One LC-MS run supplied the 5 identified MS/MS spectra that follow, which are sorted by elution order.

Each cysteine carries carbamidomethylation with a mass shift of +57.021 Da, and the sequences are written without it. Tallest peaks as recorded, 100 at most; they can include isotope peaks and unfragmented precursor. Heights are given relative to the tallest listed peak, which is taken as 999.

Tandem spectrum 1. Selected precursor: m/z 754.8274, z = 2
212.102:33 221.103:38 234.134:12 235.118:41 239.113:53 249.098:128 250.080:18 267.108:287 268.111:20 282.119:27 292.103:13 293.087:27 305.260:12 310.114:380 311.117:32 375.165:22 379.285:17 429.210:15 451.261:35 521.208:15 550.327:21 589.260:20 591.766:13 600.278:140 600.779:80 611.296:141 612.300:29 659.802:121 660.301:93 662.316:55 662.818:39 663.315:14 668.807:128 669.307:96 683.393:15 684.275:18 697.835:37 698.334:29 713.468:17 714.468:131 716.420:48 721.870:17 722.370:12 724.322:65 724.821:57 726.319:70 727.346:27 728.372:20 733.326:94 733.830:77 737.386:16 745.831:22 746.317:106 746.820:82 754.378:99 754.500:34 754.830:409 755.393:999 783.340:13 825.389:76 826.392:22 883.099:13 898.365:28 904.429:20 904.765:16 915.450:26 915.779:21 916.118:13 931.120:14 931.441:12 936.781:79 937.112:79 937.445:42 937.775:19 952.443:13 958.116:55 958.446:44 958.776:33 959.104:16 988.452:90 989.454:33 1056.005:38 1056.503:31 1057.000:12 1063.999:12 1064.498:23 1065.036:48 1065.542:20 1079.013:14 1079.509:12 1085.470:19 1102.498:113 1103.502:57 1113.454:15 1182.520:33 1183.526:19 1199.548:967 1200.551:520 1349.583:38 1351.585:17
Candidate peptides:
- (+43.01)-EHPNYVDCYLR (very strong)
Peak identities: int. PN 212.102; int. HP 235.118; a2 282.119; b2-H2O 292.103; b2 310.114; b2 isotope 311.117; int. PNY 375.165; y3 451.261; b4 521.208; int. PNYVD 589.260; y9-NH3(2+) 591.766; y9(2+) 600.278; y9(2+) isotope 600.779; y4 611.296; y4 isotope 612.300; y10-H2O(2+) 659.802; y10-H2O(2+) isotope 660.301; y10(2+) 668.807; y10(2+) isotope 669.307; b5 684.275; y5 726.319; parent-H2O(2+) 745.831; parent-NH3(2+) 746.317; parent-NH3(2+) isotope 746.820; parent(2+) 754.830; b6 783.340; y6 825.389; y6 isotope 826.392; b7 898.365; y7 988.452; y7 isotope 989.454; y8-NH3 1085.470; y8 1102.498; y8 isotope 1103.502; y9-NH3 1182.520; y9-NH3 isotope 1183.526; y9 1199.548; y9 isotope 1200.551

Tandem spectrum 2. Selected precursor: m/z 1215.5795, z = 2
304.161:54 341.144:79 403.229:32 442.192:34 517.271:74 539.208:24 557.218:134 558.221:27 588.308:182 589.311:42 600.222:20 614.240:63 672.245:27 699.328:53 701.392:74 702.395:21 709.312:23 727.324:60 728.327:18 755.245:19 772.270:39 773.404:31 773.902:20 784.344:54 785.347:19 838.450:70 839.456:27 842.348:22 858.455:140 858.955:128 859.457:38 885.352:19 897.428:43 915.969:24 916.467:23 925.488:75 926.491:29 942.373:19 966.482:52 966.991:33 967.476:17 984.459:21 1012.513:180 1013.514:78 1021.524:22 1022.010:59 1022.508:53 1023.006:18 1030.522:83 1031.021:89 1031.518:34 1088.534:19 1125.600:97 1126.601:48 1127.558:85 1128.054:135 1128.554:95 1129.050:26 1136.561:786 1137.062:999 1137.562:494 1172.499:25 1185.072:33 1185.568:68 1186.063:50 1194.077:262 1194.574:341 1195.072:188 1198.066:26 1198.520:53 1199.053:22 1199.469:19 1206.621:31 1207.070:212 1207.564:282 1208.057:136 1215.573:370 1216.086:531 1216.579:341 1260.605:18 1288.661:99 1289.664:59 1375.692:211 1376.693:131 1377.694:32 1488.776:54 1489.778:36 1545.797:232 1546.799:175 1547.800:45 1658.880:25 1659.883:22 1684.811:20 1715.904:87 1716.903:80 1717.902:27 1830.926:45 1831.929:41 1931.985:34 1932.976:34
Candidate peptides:
- (+43.01)-DPDQTDGLGLSYLSSHIANVER (very strong)
Peak identities: y2 304.161; int. PDQ 341.144; y3 403.229; int. PDQT 442.192; y4 517.271; int. PDQTD 557.218; int. PDQTD isotope 558.221; y5 588.308; y5 isotope 589.311; b5 600.222; int. PDQTDG 614.240; y6 701.392; y6 isotope 702.395; b7-NH3 755.245; b7 772.270; y14(2+) 773.404; y14(2+) isotope 773.902; y7 838.450; y7 isotope 839.456; y16(2+) 858.455; y16(2+) isotope 858.955; y16(2+) 2nd isotope 859.457; b8 885.352; y17(2+) 915.969; y17(2+) isotope 916.467; y8 925.488; y8 isotope 926.491; b9 942.373; y9 1012.513; y9 isotope 1013.514; y19-H2O(2+) 1021.524; y19-NH3(2+) 1022.010; y19-NH3(2+) isotope 1022.508; y19-NH3(2+) 2nd isotope 1023.006; y19(2+) 1030.522; y19(2+) isotope 1031.021; y19(2+) 2nd isotope 1031.518; y10 1125.600; y10 isotope 1126.601; y21-H2O(2+) 1127.558; y21-NH3(2+) 1128.054; y21-NH3(2+) isotope 1128.554; y21-NH3(2+) 2nd isotope 1129.050; y21(2+) 1136.561; y21(2+) isotope 1137.062; y21(2+) 2nd isotope 1137.562; parent-NH3(2+) 1207.070; parent-NH3(2+) isotope 1207.564; parent-NH3(2+) 2nd isotope 1208.057; parent(2+) 1215.573; parent(2+) isotope 1216.086; parent(2+) 2nd isotope 1216.579; y11 1288.661; y11 isotope 1289.664; y12 1375.692; y12 isotope 1376.693; y12 2nd isotope 1377.694; y13 1488.776; y13 isotope 1489.778; y14 1545.797; y14 isotope 1546.799; y14 2nd isotope 1547.800; y15 1658.880; y15 isotope 1659.883; y16 1715.904; y16 isotope 1716.903; y16 2nd isotope 1717.902; y17 1830.926; y17 isotope 1831.929; y18 1931.985; y18 isotope 1932.976

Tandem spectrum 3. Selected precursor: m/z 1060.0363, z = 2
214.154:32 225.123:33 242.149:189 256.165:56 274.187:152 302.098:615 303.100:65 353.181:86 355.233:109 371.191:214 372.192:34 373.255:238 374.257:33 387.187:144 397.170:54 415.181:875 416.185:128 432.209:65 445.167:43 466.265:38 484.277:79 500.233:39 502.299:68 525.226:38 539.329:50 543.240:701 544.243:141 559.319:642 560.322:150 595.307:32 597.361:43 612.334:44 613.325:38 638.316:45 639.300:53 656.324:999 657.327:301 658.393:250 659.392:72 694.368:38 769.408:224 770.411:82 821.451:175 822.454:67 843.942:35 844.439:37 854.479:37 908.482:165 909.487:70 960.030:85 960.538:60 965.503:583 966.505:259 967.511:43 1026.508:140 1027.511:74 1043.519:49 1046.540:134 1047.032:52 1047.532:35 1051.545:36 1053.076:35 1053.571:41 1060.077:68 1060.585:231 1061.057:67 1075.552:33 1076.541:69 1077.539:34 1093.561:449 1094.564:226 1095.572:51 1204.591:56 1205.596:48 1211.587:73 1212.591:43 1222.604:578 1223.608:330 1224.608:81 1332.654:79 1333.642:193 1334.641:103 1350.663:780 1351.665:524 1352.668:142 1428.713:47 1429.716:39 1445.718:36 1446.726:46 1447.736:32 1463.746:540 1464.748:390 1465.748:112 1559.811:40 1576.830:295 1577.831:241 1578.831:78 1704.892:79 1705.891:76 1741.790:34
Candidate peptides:
- (+43.01)-EELQLLQEQGSYVGEVVR (very strong)
Peak identities: int. LQ-CO 214.154; int. LQ 242.149; y2 274.187; b2 302.098; b2 isotope 303.100; int. ELQ-H2O 353.181; int. LQL 355.233; int. ELQ 371.191; int. ELQ isotope 372.192; y3 373.255; y3 isotope 374.257; a3 387.187; b3-H2O 397.170; b3 415.181; b3 isotope 416.185; int. ELQL 484.277; y4 502.299; b4-H2O 525.226; b4 543.240; b4 isotope 544.243; y5 559.319; y5 isotope 560.322; b5-H2O 638.316; b5-NH3 639.300; b5 656.324; b5 isotope 657.327; y6 658.393; y6 isotope 659.392; b6 769.408; b6 isotope 770.411; y7 821.451; y7 isotope 822.454; y15-H2O(2+) 843.942; y15-H2O(2+) isotope 844.439; y8 908.482; y8 isotope 909.487; y9 965.503; y9 isotope 966.505; y9 2nd isotope 967.511; b8 1026.508; b8 isotope 1027.511; y10-H2O 1075.552; y10-NH3 1076.541; y10-NH3 isotope 1077.539; y10 1093.561; y10 isotope 1094.564; y10 2nd isotope 1095.572; y11-H2O 1204.591; y11-H2O isotope 1205.596; b10 1211.587; b10 isotope 1212.591; y11 1222.604; y11 isotope 1223.608; y11 2nd isotope 1224.608; y12-H2O 1332.654; y12-NH3 1333.642; y12-NH3 isotope 1334.641; y12 1350.663; y12 isotope 1351.665; y12 2nd isotope 1352.668; y13-NH3 1446.726; y13-NH3 isotope 1447.736; y13 1463.746; y13 isotope 1464.748; y13 2nd isotope 1465.748; y14-NH3 1559.811; y14 1576.830; y14 isotope 1577.831; y14 2nd isotope 1578.831; y15 1704.892; y15 isotope 1705.891

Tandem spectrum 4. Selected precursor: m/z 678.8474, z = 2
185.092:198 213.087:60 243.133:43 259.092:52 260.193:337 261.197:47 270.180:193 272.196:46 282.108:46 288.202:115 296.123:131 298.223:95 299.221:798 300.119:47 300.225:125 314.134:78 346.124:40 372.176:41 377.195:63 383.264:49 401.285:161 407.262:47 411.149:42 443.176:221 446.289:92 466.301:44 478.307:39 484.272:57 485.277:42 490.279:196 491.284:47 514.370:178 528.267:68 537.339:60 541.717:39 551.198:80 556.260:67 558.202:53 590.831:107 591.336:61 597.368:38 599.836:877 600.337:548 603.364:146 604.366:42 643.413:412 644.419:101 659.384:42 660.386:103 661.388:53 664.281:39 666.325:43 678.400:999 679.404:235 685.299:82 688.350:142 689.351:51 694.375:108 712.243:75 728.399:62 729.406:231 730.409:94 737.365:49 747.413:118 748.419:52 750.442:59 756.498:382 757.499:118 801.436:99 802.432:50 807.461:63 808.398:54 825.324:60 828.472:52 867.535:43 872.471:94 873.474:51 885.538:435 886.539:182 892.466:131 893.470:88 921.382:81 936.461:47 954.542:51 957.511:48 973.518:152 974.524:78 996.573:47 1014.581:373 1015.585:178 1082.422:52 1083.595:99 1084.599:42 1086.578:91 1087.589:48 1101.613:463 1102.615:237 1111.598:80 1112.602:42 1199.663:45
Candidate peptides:
- (+43.01)-DPSEEIEILLR (strong)
Peak identities: y2 288.202; int. PSE-H2O 296.123; int. PSE 314.134; int. SEE 346.124; int. EEI 372.176; y3 401.285; int. PSEE 443.176; y4 514.370; int. PSEEI 556.260; y10-H2O(2+) 590.831; y10-H2O(2+) isotope 591.336; y10(2+) 599.836; y10(2+) isotope 600.337; y5 643.413; y5 isotope 644.419; int. PSEEIE 685.299; y6 756.498; y6 isotope 757.499; b7-H2O 825.324; y7-H2O 867.535; y7 885.538; y7 isotope 886.539; y8-H2O 996.573; y8 1014.581; y8 isotope 1015.585; y9-H2O 1083.595; y9-H2O isotope 1084.599; y9 1101.613; y9 isotope 1102.615

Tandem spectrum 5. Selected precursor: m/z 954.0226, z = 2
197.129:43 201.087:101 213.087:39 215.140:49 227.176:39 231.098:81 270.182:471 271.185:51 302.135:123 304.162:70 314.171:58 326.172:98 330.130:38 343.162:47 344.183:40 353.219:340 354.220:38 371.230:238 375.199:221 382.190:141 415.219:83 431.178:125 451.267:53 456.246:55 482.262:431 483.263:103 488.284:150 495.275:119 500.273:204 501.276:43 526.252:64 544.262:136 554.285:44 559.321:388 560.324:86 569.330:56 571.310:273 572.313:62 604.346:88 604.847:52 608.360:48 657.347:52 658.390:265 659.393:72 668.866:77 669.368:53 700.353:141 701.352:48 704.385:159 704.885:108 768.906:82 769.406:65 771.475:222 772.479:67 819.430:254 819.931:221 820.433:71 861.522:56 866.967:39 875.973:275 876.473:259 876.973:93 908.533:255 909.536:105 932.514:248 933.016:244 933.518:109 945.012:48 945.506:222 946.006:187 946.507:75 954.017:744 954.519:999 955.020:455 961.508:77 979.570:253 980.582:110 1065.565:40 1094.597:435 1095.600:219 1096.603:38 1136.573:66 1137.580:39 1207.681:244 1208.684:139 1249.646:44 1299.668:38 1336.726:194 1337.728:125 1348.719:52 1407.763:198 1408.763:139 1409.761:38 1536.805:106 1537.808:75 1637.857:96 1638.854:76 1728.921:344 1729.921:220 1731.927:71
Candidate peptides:
- (+43.01)-ILTEAEIDAHLVALAER (strong)
Peak identities: int. LT-H2O 197.129; int. EA 201.087; int. TE-H2O 213.087; int. LT 215.140; int. TE 231.098; b2 270.182; b2 isotope 271.185; int. TEA 302.135; y2 304.162; int. AEI 314.171; int. LTE-H2O 326.172; int. EAE 330.130; int. LTE 344.183; b3-H2O 353.219; b3-H2O isotope 354.220; b3 371.230; y3 375.199; int. LTEA 415.219; int. TEAE 431.178; b4-H2O 482.262; b4-H2O isotope 483.263; y4 488.284; b4 500.273; b4 isotope 501.276; y5 559.321; y5 isotope 560.324; b5 571.310; b5 isotope 572.313; y11(2+) 604.346; y11(2+) isotope 604.847; y6 658.390; y6 isotope 659.393; y12(2+) 668.866; y12(2+) isotope 669.368; b6 700.353; b6 isotope 701.352; y13(2+) 704.385; y13(2+) isotope 704.885; y14(2+) 768.906; y14(2+) isotope 769.406; y7 771.475; y7 isotope 772.479; y15(2+) 819.430; y15(2+) isotope 819.931; y15(2+) 2nd isotope 820.433; b16(2+) 866.967; y16(2+) 875.973; y16(2+) isotope 876.473; y16(2+) 2nd isotope 876.973; y8 908.533; y8 isotope 909.536; parent-H2O(2+) 945.012; parent-NH3(2+) 945.506; parent-NH3(2+) isotope 946.006; parent-NH3(2+) 2nd isotope 946.507; parent(2+) 954.017; parent(2+) isotope 954.519; parent(2+) 2nd isotope 955.020; y9 979.570; y9 isotope 980.582; y10 1094.597; y10 isotope 1095.600; y10 2nd isotope 1096.603; y11 1207.681; y11 isotope 1208.684; b11 1249.646; y12 1336.726; y12 isotope 1337.728; b12 1348.719; y13 1407.763; y13 isotope 1408.763; y13 2nd isotope 1409.761; y14 1536.805; y14 isotope 1537.808; y15 1637.857; y15 isotope 1638.854

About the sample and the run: Sample source (organism): Homo sapiens. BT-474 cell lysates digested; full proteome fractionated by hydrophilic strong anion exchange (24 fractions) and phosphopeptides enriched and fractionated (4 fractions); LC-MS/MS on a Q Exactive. Experimental condition: strain: BT-474; material: cultured breast cancer cells; extract: full proteome, hydrophilic strong anion exchange fractionation; fraction: 19. Protein digestion was performed with trypsin. Fragmentation = HCD.